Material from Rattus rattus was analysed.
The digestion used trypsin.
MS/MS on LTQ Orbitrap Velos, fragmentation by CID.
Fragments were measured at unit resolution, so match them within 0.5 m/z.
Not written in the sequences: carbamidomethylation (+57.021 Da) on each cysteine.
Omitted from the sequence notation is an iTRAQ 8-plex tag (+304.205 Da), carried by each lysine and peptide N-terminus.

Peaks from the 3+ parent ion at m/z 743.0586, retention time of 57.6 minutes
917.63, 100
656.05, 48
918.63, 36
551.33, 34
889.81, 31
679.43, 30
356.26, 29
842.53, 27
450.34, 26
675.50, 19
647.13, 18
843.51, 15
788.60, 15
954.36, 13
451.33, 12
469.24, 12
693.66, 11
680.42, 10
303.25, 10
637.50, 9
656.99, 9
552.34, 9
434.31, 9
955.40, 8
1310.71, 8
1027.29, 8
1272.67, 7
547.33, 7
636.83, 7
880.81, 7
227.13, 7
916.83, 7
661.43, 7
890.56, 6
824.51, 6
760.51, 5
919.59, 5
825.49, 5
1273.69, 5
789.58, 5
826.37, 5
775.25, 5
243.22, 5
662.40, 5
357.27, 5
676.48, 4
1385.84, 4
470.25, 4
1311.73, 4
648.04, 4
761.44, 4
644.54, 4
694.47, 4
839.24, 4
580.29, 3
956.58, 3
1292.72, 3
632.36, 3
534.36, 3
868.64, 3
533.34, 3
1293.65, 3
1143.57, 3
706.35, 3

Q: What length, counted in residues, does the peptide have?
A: Its length is 15 residues.

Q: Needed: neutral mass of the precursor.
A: 2226.154 Da, from (m/z − 1.00728) × 3.

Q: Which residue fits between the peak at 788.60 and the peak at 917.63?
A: The spacing comes out at 129.03. That corresponds to glutamate (E), residue mass 129.04.

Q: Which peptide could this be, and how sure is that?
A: ELQLEPEELYQTFQR
ID confidence: 0.99
Could also be: n/a

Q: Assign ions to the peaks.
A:
303.25 → y2
434.31 → b1
450.34 → y3
469.24 → y7-H2O++
533.34 → y4-H2O
547.33 → b2
551.33 → y4
552.34 → y4 isotope
636.83 → b8++
647.13 → y10-H2O++
656.05 → y10++
661.43 → y5-H2O
675.50 → b3
676.48 → b3 isotope
679.43 → y5
680.42 → y5 isotope
693.66 → b9++
760.51 → a4
788.60 → b4
789.58 → b4 isotope
824.51 → y6-H2O
839.24 → b11++
842.53 → y6
843.51 → y6 isotope
889.81 → b12++
917.63 → b5
918.63 → b5 isotope
954.36 → b13-H2O++
1027.29 → b14++
1143.57 → b7
1272.67 → b8
1273.69 → b8 isotope
1292.72 → y10-H2O
1310.71 → y10
1311.73 → y10 isotope
1385.84 → b9

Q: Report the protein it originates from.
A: Elongation factor 2 (Eef2, P05197, Rattus norvegicus), residues 166 to 180.